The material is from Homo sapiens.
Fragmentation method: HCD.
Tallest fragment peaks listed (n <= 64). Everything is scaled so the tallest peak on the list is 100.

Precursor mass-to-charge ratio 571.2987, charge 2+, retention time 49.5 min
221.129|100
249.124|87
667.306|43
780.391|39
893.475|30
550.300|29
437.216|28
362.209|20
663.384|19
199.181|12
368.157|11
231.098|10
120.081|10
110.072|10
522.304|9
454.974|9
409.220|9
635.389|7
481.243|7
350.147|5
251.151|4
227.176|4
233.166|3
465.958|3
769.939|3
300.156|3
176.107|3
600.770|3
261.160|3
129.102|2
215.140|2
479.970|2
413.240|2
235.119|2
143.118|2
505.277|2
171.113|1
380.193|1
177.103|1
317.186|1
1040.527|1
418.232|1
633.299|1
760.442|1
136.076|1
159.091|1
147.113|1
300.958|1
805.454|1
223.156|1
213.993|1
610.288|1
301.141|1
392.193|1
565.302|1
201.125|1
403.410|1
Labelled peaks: 231.098: y2; 368.157: y3; 481.243: y4; 610.288: y5; 667.306: y6; 780.391: y7; 893.475: y8; 249.124: b2; 362.209: b3; 350.147: y3-H2O; 221.129: a2; 143.118: internal IG-CO; 171.113: internal IG; 199.181: internal II-CO; 223.156: internal LH-CO; 227.176: internal II; 233.166: internal FI-CO; 235.119: internal HP; 251.151: internal LH; 261.160: internal FI; 300.156: internal IGE; 380.193: internal ELH; 413.240: internal IIGE; 437.216: internal GELH; 110.072: imm. H; 120.081: imm. F
Rank 1: TFIIGELHPD
Conf.: 99%
Theoretical neutral mass: 1140.5815 Da; Precursor error: +1.2 ppm; Share of listed intensity explained: 78%; Protein: Cytochrome b5 (CYB5A, P00167); Organism: Homo sapiens; Measured neutral mass: 1140.583 Da; Order not shown by the fragments: T1-F2, P9-D10